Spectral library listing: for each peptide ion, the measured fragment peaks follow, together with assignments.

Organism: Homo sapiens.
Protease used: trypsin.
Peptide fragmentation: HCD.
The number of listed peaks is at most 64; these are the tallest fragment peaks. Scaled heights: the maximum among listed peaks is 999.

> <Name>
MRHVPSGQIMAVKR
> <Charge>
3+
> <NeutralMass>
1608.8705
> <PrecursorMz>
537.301
m/e | I(rel) | assignment
:--- | :--- | :---
110.073 | 37 | imm. H
129.104 | 176 | 
157.099 | 61 | internal PS-CO
167.057 | 32 | 
169.136 | 35 | 
175.121 | 275 | y1
185.094 | 68 | internal PS
186.090 | 35 | internal GQ
187.146 | 332 | 
209.143 | 77 | internal HV-CO
215.142 | 46 | 
217.139 | 38 | 
224.106 | 40 | internal PSG-H2O
237.137 | 62 | internal HV
242.116 | 34 | internal PSG
259.144 | 91 | 
271.126 | 68 | b2-NH3
286.190 | 41 | y2-NH3
288.152 | 98 | b2
299.065 | 185 | 
301.064 | 32 | 
302.687 | 85 | y5++
303.218 | 66 | y2
311.171 | 36 | b5++
330.168 | 33 | 
342.182 | 32 | 
354.687 | 35 | b6++
370.176 | 127 | internal PSGQ
383.199 | 45 | b7++
391.713 | 130 | 
402.287 | 161 | y3
408.185 | 32 | b3-NH3
414.749 | 34 | y7-NH3++
415.041 | 83 | 
425.213 | 237 | b3
433.232 | 107 | 
447.229 | 331 | b8++
472.256 | 45 | 
473.325 | 559 | y4
483.261 | 38 | internal PSGQI
489.775 | 46 | 
495.272 | 30 | 
496.288 | 226 | a4
503.772 | 83 | b9++
524.282 | 739 | b4
543.816 | 122 | y10++
604.367 | 999 | y5
645.302 | 55 | 
708.368 | 41 | b6
717.452 | 432 | y6
737.395 | 37 | a7
765.390 | 183 | b7
782.415 | 31 | 
815.409 | 65 | 
845.512 | 57 | y7
865.453 | 100 | a8
885.506 | 54 | y8-NH3
893.451 | 370 | b8
902.536 | 109 | y8
972.541 | 59 | y9-NH3
978.544 | 67 | a9
989.565 | 120 | y9
1006.535 | 55 | b9
1086.627 | 58 | y10
Reliability: 0.99

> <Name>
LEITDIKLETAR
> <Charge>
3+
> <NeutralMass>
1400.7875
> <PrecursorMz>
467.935
m/e | I(rel) | assignment
:--- | :--- | :---
120.081 | 76 | 
129.102 | 350 | 
142.122 | 21 | 
143.117 | 28 | 
147.112 | 72 | 
159.112 | 33 | 
170.116 | 18 | 
173.128 | 23 | 
175.118 | 111 | y1
187.143 | 145 | 
197.128 | 102 | 
201.123 | 37 | 
215.138 | 993 | a2
217.081 | 31 | internal TD
242.185 | 84 | internal IK
243.133 | 677 | b2
250.986 | 83 | 
260.196 | 39 | 
274.192 | 17 | 
274.225 | 20 | 
280.169 | 17 | 
285.154 | 25 | 
312.153 | 124 | internal ITD-H2O
326.169 | 17 | 
330.165 | 209 | internal ITD
341.217 | 20 | 
347.203 | 168 | y3
356.217 | 20 | b3
359.214 | 218 | y6++
395.744 | 30 | 
407.208 | 38 | 
407.261 | 20 | 
415.253 | 38 | 
415.757 | 321 | y7++
422.924 | 22 | 
432.223 | 63 | 
441.200 | 28 | 
443.244 | 24 | 
453.975 | 33 | 
454.983 | 130 | 
459.206 | 81 | internal EITD
473.271 | 180 | y8++
476.244 | 259 | y4
523.793 | 744 | y9++
536.248 | 22 | 
537.259 | 20 | 
571.335 | 36 | y10-H2O++
572.289 | 23 | b5
580.241 | 34 | 
580.335 | 999 | y10++
589.327 | 727 | y5
634.386 | 35 | 
635.851 | 271 | y11-H2O++
644.857 | 398 | y11++
691.411 | 510 | 
716.378 | 23 | 
717.425 | 453 | y6
736.360 | 37 | 
765.404 | 68 | 
790.482 | 79 | 
830.500 | 163 | y7
945.529 | 260 | y8
1046.580 | 167 | y9
1348.567 | 23 | 
Reliability: 0.99

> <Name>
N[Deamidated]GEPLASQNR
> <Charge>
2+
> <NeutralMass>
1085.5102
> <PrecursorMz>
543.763
m/e | I(rel) | assignment
:--- | :--- | :---
110.071 | 66 | 
115.050 | 40 | 
116.071 | 28 | 
127.050 | 61 | 
129.102 | 233 | 
130.086 | 54 | 
141.103 | 55 | 
145.061 | 108 | a2
147.113 | 81 | 
158.093 | 54 | y1-NH3
173.056 | 181 | b2
175.119 | 215 | y1
183.150 | 424 | internal PL-CO
186.124 | 67 | 
187.072 | 43 | internal GE
199.072 | 28 | 
199.108 | 45 | internal EP-CO
209.092 | 39 | internal EP-H2O
211.145 | 205 | internal PL
213.088 | 29 | 
217.083 | 28 | 
227.103 | 110 | internal EP
228.135 | 50 | 
234.145 | 36 | 
238.082 | 45 | 
240.135 | 52 | 
244.165 | 34 | 
256.093 | 61 | 
272.136 | 29 | y2-NH3
274.104 | 79 | a3
282.182 | 85 | internal PLA
284.088 | 53 | b3-H2O
284.125 | 25 | internal GEP
285.156 | 37 | 
289.163 | 40 | y2
294.182 | 35 | 
301.188 | 31 | 
302.099 | 161 | b3
317.218 | 49 | 
355.198 | 41 | 
370.161 | 36 | 
393.217 | 189 | y7++
399.152 | 45 | b4
417.221 | 76 | y3
483.294 | 29 | 
487.225 | 37 | y4-NH3
494.771 | 50 | 
504.253 | 396 | y4
526.309 | 65 | 
527.293 | 42 | 
537.293 | 28 | 
557.282 | 25 | y5-H2O
558.264 | 45 | y5-NH3
575.290 | 999 | y5
612.339 | 32 | 
634.342 | 199 | 
688.375 | 453 | y6
738.333 | 37 | 
762.441 | 30 | 
767.414 | 35 | y7-H2O
768.401 | 61 | y7-NH3
785.428 | 943 | y7
988.526 | 38 | 
989.542 | 28 | 
Reliability: 0.99

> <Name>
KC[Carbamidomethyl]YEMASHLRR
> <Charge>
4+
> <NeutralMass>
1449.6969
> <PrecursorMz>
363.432
m/e | I(rel) | assignment
:--- | :--- | :---
102.055 | 376 | imm. E
104.053 | 406 | imm. M
110.071 | 234 | imm. H
112.087 | 67 | imm. R-NH3
113.071 | 72 | 
119.049 | 314 | 
120.081 | 276 | 
123.117 | 86 | 
129.102 | 295 | 
130.049 | 97 | 
133.042 | 53 | imm. C(cam)
136.075 | 453 | imm. Y
149.023 | 56 | 
155.070 | 153 | 
165.102 | 28 | 
171.125 | 32 | 
173.080 | 97 | 
175.089 | 32 | 
175.118 | 375 | y1
191.091 | 46 | 
208.071 | 28 | 
208.975 | 47 | 
210.971 | 77 | 
211.122 | 149 | 
225.097 | 76 | internal SH
227.117 | 67 | 
228.149 | 55 | 
234.176 | 212 | 
247.143 | 98 | 
259.084 | 96 | 
261.168 | 59 | 
272.105 | 91 | b2-NH3
277.095 | 177 | 
281.088 | 30 | 
282.671 | 163 | y4-NH3++
289.131 | 68 | b2
291.183 | 115 | y4++
296.105 | 82 | internal C[Carbamidomethyl]Y-CO
296.134 | 51 | internal ASH
302.196 | 52 | 
303.118 | 51 | 
314.192 | 49 | y2-NH3
324.101 | 98 | internal C[Carbamidomethyl]Y
326.187 | 129 | y5-NH3++
334.700 | 471 | y5++
343.175 | 90 | 
345.254 | 31 | 
346.191 | 346 | 
346.236 | 66 | 
361.185 | 80 | 
361.213 | 132 | y6-H2O++
361.706 | 82 | y6-NH3++
370.218 | 999 | y6++
427.226 | 54 | y7-NH3++
427.276 | 107 | y3-NH3
435.168 | 65 | b3-NH3
435.738 | 386 | y7++
452.194 | 128 | b3
453.141 | 80 | internal C[Carbamidomethyl]YE
491.253 | 134 | y8-H2O++
500.259 | 33 | y8++
565.315 | 30 | 
581.237 | 90 | b4
583.328 | 55 | 
Reliability: 0.99

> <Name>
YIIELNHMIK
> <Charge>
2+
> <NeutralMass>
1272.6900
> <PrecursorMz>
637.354
m/e | I(rel) | assignment
:--- | :--- | :---
110.072 | 11 | imm. H
120.081 | 27 | 
129.102 | 59 | y1-H2O
130.087 | 34 | y1-NH3
133.086 | 210 | 
136.065 | 15 | 
136.076 | 411 | imm. Y
147.113 | 67 | y1
150.988 | 14 | 
175.096 | 12 | 
177.112 | 83 | 
184.976 | 13 | 
199.181 | 48 | internal II-CO
205.107 | 70 | 
215.139 | 38 | internal IE-CO
227.176 | 13 | internal II
243.134 | 82 | internal IE
249.160 | 999 | a2
252.110 | 16 | internal NH
260.197 | 38 | y2
277.155 | 411 | b2
284.009 | 17 | 
350.982 | 92 | 
356.219 | 13 | internal IIE
365.192 | 13 | internal LNH
383.149 | 11 | internal NHM
390.239 | 39 | b3
391.238 | 63 | y3
442.736 | 13 | y7++
494.237 | 11 | internal ELNH
496.235 | 20 | internal LNHM
496.987 | 14 | 
499.279 | 192 | y8++
519.284 | 46 | b4
528.298 | 64 | y4
541.066 | 19 | 
555.821 | 47 | y9++
556.331 | 15 | 
579.325 | 35 | 
607.319 | 52 | 
609.319 | 34 | 
614.797 | 12 | 
625.284 | 44 | 
642.341 | 98 | y5
706.282 | 14 | 
710.362 | 14 | 
721.333 | 13 | 
738.358 | 172 | 
755.424 | 232 | y6
770.456 | 14 | 
851.439 | 109 | 
853.424 | 14 | 
866.458 | 47 | y7-H2O
867.452 | 50 | 
869.462 | 12 | 
884.465 | 351 | y7
979.538 | 14 | y8-H2O
980.520 | 71 | y8-NH3
997.550 | 699 | y8
1014.518 | 20 | b8
1016.514 | 14 | 
1110.645 | 12 | y9
1128.598 | 30 | 
1274.633 | 12 | 
Reliability: 0.99